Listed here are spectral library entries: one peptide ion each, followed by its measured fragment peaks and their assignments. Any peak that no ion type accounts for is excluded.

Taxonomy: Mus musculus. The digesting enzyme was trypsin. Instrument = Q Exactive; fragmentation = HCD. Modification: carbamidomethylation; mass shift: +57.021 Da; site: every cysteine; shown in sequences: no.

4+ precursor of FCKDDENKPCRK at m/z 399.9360
mz 102.055 intens 3 [imm E], mz 120.081 intens 100 [imm F], mz 129.102 intens 44 [y1-H2O], mz 130.086 intens 4 [y1-NH3], mz 133.043 intens 5 [imm C(cam)]
mz 147.113 intens 4 [y1], mz 244.129 intens 3 [internal-KD], mz 280.652 intens 9 [y4++], mz 286.188 intens 4 [y2-NH3], mz 289.132 intens 2 [internal-CK]
mz 344.701 intens 2 [y5++], mz 401.722 intens 4 [y6++], mz 457.238 intens 3 [y7-H2O++], mz 463.246 intens 3 [y3], mz 466.241 intens 2 [y7++]
mz 466.744 intens 3 [y7++ M+1], mz 483.890 intens 16 [y11+++], mz 519.184 intens 3 [internal-CKDD], mz 523.756 intens 3 [y8++], mz 543.273 intens 4 [y4-NH3]
mz 560.297 intens 29 [y4], mz 572.759 intens 3 [y9-NH3++], mz 581.269 intens 8 [y9++]
Estimated confidence: almost certain